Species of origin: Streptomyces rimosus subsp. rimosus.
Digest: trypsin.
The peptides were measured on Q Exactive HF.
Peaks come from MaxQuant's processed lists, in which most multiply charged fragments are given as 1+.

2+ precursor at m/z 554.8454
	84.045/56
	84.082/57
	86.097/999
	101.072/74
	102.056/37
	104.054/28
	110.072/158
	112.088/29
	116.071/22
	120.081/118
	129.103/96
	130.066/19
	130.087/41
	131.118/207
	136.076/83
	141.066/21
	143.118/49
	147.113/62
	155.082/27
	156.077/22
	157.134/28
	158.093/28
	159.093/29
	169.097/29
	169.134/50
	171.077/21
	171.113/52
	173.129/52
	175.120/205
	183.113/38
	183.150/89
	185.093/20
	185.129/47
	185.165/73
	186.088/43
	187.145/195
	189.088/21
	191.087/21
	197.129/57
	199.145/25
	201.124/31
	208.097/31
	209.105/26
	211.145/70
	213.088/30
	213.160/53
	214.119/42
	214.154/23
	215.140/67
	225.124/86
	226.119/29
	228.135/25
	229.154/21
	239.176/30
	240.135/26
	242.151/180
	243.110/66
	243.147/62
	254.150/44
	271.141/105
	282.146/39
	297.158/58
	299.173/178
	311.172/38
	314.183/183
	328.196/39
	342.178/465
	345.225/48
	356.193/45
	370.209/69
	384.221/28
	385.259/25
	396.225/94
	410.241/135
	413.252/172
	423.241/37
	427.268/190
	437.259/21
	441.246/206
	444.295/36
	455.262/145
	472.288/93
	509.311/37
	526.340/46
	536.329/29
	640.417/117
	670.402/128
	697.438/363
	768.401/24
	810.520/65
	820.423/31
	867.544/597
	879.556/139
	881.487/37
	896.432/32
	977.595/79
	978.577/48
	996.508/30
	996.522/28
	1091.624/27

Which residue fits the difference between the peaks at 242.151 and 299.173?
It works out to 57.022, which fits glycine (G) (residue mass 57.021).

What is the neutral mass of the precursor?
Take the m/z, subtract 1.00728, multiply what remains by 2, and you get 1107.676 Da.

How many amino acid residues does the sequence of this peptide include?
11 residues.

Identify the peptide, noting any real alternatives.
* LQGIGPVVGLR (prob. 99%)

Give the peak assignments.
175.120 is y1 +R, 345.225 is y3 +GL, 444.295 is y4 +V, 640.417 is y6 +PV, 697.438 is y7 +G, 810.520 is y8 +I, 867.544 is y9 +G, 242.151 is b2 +LQ, 299.173 is b3 +G, 158.093 is y1-NH3, 328.196 is y3-NH3, 427.268 is y4-NH3, 526.340 is y5-NH3, 978.577 is y10-NH3, 225.124 is b2-NH3, 282.146 is b3-NH3, 214.154 is a2, 228.135 is internal GIG, 254.150 is internal GPV, 356.193 is internal QGIG, 84.045 is Q-NH3 immonium, 86.097 is L/I immonium, 101.072 is Q immonium, 112.088 is R-NH3 immonium

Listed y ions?
y1, y3, y4, y6, y7, y8 and y9.

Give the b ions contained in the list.
b2 and b3.

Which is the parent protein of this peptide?
Tricorn protease homolog (SRIMR7_24265, A0ABY3Z4S8), residues 1011 to 1021.

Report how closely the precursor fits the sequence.
We calculate m/z 554.8455, so the error is -0.2 ppm.